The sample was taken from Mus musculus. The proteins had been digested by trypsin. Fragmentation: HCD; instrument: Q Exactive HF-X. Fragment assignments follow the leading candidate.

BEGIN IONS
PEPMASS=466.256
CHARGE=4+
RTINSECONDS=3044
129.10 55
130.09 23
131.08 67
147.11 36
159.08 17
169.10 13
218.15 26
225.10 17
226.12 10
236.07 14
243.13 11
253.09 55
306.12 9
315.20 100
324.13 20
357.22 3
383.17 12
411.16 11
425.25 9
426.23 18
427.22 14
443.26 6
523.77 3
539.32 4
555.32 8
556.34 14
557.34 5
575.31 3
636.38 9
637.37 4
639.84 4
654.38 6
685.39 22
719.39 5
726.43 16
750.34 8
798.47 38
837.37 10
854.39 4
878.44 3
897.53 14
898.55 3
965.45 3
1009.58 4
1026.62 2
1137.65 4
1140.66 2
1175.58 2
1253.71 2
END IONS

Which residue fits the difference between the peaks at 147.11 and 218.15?
The difference is 71.04, which corresponds to alanine (A), residue mass 71.04.

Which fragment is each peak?
129.10 (y1-H2O); 130.09 (y1-NH3); 131.08 (a2); 147.11 (y1); 159.08 (b2); 169.10 (int PA); 218.15 (y2); 225.10 (int DH-CO); 226.12 (int QP); 243.13 (int LE); 253.09 (int DH); 315.20 (y3); 324.13 (int ADH); 357.22 (int LDK); 383.17 (a4); 411.16 (b4); 425.25 (y4-H2O); 426.23 (y4-NH3); 427.22 (int PTLD); 443.26 (y4); 523.77 (b10-H2O++); 539.32 (y5-NH3); 555.32 (int PTLDK); 556.34 (y5); 654.38 (int PTLDKV); 685.39 (y6); 726.43 (y13++); 798.47 (y7); 837.37 (b8); 897.53 (y8); 1140.66 (y10)

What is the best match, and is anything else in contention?
SADHPTLDKVLELQPAK (almost certain)

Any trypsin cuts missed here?
Missed cleavages: 1; C-terminal to K9.

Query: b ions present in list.
b2, b4 and b8.

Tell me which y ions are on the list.
y1, y2, y3, y4, y5, y6, y7, y8, y10 and y13.

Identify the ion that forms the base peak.
The ion y3 gives the peak at m/z 315.20; it corresponds to the last 3 residues (PAK), charge 1+.